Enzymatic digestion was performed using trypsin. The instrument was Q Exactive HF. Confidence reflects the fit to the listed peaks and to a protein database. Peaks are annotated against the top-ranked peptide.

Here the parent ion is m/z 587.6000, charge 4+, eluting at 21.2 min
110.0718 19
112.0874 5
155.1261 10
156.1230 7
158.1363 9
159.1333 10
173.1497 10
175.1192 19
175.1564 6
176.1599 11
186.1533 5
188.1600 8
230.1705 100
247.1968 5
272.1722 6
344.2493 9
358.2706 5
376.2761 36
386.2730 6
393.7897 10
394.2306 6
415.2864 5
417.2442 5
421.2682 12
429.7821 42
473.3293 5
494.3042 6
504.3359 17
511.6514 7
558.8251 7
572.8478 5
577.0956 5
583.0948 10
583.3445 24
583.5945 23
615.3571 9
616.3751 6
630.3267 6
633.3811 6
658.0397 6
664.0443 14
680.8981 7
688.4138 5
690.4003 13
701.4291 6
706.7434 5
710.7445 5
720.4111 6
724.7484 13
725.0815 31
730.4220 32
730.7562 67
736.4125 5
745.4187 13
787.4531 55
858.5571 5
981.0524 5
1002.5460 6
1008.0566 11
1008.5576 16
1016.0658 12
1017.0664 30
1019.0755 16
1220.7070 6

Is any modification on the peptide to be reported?
Yes (a TMT 6/10/11-plex tag on the N-terminus, a TMT 6/10/11-plex tag on K2, a TMT 6/10/11-plex tag on K7 and a TMT 6/10/11-plex tag on K12).

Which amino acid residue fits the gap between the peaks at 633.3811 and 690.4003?
That is a gap of 57.0192, so it matches glycine (G) (residue mass 57.0215).

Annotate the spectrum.
376.2761	y1 +K(+229.16)
504.3359	y2 +Q
633.3811	y3 +E
690.4003	y4 +G
787.4531	y5 +P
394.2306	y5^2+
616.3751	y7^2+ +SK(+229.16)
680.8981	y8^2+ +E
745.4187	y9^2+ +E
386.2730	b1 +(+229.16)-R
858.5571	b3 +K(+229.16)D
429.7821	b3^2+
494.3042	b4^2+ +E
558.8251	b5^2+ +E
615.3571	b10^3+
658.0397	b11^3+ +Q
736.4125	y9-H2O^2+
421.2682	b3-NH3^2+
583.0948	precursor-H2O^4+
583.3445	precursor-NH3^4+
112.0874	immonium R-NH3
230.1705	whole tag
583.5945	precursor-NH3^4+ M+1

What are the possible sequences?
- (+229.16)-RK(+229.16)DEESK(+229.16)PGEQK(+229.16): high